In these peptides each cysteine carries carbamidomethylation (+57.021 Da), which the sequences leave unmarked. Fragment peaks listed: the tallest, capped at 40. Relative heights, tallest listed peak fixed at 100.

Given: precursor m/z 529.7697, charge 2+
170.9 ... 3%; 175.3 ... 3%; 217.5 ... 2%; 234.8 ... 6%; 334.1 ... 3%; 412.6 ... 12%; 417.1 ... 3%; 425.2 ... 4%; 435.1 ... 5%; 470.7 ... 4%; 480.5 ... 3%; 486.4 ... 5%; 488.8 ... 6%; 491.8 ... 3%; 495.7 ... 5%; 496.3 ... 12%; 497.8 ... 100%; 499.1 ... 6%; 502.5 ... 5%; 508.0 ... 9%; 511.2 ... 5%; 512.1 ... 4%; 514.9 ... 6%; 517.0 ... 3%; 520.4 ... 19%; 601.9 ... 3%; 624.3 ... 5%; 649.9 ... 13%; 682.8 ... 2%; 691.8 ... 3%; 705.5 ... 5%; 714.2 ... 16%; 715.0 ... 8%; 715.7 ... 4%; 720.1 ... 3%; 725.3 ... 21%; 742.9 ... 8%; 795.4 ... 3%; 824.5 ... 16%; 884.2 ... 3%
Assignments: 496.3: y4; 624.3: y5 +K; 725.3: y6 +T; 824.5: y7 +V; 412.6: y7^2; 234.8: b2 +SM[Oxidation]; 334.1: b3 +V; 435.1: b4 +T; 884.2: b8; 417.1: b4-H2O; 720.1: b7-NH3; 520.4: p-H2O^2
Best hit: SM[Oxidation]VTKSSFR [99%]
Molecular formula: C44H75N13O15S
Calculated mass: 1057.5226 Da
Mass error: +2.1 ppm
Intensity explained: 31%
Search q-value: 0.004
From protein: Formate acetyltransferase (C8U37_10827, A0A2T5IKY9)
Residues: 336-344
Species: Trichococcus patagoniensis
Observed mass: 1057.525 Da
Order not shown by the fragments: S1-M2, S6-F8

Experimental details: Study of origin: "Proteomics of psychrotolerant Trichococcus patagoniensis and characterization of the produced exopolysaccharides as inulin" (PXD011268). Sampled organism(s): Trichococcus patagoniensis. Sample conditions: strain: DSM 18806T; material: cells; treatment: growth at 0 °C; extract: French press lysate, in-gel tryptic digest; fraction: gel slice a. Digestion enzyme: trypsin. MS instrument: LTQ Orbitrap | fragmentation: CID. Fragment tolerance: 0.5 m/z.